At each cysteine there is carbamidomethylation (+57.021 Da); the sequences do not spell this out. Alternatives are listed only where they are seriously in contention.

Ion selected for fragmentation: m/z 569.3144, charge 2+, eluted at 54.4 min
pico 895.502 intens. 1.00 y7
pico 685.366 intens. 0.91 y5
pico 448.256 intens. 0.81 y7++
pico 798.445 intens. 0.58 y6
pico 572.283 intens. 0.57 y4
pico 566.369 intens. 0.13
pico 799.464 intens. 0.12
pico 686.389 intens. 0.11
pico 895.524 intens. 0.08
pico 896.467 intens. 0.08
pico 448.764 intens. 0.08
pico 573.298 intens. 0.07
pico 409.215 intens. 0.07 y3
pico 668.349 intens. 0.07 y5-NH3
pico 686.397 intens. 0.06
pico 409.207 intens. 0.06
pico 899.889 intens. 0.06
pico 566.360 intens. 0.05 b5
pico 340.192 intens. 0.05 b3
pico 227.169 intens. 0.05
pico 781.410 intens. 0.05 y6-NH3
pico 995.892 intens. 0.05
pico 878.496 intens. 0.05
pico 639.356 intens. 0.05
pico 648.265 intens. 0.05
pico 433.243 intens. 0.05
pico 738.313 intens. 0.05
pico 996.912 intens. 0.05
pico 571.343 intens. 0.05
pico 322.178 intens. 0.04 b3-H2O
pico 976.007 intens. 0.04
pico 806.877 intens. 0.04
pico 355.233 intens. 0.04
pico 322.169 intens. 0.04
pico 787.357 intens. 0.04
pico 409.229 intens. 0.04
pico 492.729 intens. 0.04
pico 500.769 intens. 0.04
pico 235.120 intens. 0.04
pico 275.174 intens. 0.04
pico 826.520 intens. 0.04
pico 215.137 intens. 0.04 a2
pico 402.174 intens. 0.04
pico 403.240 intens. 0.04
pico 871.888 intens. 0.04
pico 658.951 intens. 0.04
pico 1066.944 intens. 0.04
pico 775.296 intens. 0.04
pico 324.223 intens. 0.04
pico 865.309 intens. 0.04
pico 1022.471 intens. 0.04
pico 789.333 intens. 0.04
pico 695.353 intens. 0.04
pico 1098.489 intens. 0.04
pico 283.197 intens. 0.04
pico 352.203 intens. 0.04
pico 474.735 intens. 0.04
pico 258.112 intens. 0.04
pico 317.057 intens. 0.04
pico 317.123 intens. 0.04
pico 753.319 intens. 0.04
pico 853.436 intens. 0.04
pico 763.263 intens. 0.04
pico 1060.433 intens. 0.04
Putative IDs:
- ELPLIYSFR - very high
Modified residues: none
Calculated mass: 1136.6230 Da
Precursor mass error: -7.7 ppm
Matched intensity: 62%
Bonds covered: 5 of 8
Organism: Candidatus Lokiarchaeum
Stretches of unproven order: E1-L2, S7-R9

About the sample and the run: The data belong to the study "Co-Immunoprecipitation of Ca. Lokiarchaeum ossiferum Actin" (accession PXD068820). The material is from Candidatus Lokiarchaeum ossiferum. Sample conditions: material: formaldehyde-crosslinked cell lysate; treatment: anti-Lokiactin antibody pull-down; extract: immunoprecipitation, on-bead digest. Proteins were digested with trypsin. Run on timsTOF HT.